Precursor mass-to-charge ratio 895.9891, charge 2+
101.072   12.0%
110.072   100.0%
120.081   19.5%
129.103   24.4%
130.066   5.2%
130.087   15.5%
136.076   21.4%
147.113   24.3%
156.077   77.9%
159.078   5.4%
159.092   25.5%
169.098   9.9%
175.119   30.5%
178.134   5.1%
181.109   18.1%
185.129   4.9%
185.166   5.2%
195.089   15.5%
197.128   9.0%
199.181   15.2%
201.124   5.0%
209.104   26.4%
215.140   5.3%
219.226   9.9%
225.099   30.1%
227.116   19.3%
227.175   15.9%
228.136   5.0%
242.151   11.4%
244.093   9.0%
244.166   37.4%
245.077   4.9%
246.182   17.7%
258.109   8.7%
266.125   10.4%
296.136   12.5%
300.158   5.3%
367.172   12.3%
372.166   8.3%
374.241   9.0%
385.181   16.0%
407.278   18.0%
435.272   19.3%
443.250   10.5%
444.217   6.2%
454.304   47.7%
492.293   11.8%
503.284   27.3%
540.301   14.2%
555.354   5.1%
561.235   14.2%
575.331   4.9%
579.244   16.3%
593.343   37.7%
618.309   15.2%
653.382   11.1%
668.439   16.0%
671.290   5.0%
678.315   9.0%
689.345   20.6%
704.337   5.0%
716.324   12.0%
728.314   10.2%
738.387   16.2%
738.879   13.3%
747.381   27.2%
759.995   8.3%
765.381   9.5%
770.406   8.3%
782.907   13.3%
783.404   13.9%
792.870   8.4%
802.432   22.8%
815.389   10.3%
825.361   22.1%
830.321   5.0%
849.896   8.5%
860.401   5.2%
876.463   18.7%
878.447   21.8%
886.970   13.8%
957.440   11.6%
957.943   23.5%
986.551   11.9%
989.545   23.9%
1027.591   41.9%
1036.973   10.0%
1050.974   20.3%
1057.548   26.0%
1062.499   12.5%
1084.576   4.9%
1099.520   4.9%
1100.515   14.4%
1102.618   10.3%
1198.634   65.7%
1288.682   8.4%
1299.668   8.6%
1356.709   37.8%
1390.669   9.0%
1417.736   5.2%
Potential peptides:
* LIAHGTPDAILADEQVK: near certain, 99%
Error: +3.5 ppm | Intensity explained: 44% | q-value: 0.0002 | Observed mass: 1789.964 Da | Residues the ladder does not order: P7-D8
Fragment annotation:
- 101.072: immonium Q
- 110.072: immonium H
- 129.103: y1-H2O
- 130.087: y1-NH3
- 147.113: y1
- 199.181: a2
- 227.175: b2
- 246.182: y2
- 266.125: internal AHG
- 296.136: internal HGT
- 300.158: internal DAI
- 367.172: internal AHGT
- 374.241: y3
- 407.278: a4
- 435.272: b4
- 492.293: b5
- 503.284: y4
- 575.331: b6-H2O
- 593.343: b6
- 618.309: y5
- 689.345: y6
- 738.387: y14-H2O++
- 738.879: y14-NH3++
- 747.381: y14++
- 782.907: y15++
- 783.404: y15++ iso1
- 802.432: y7
- 876.463: b9
- 986.551: y9
- 989.545: b10
- 1102.618: b11
- 1198.634: y11
- 1288.682: b13
- 1299.668: y12
- 1356.709: y13
- 1417.736: b14

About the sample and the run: Proteins were proteolysed with trypsin. The experiment used Q Exactive as its mass spectrometer.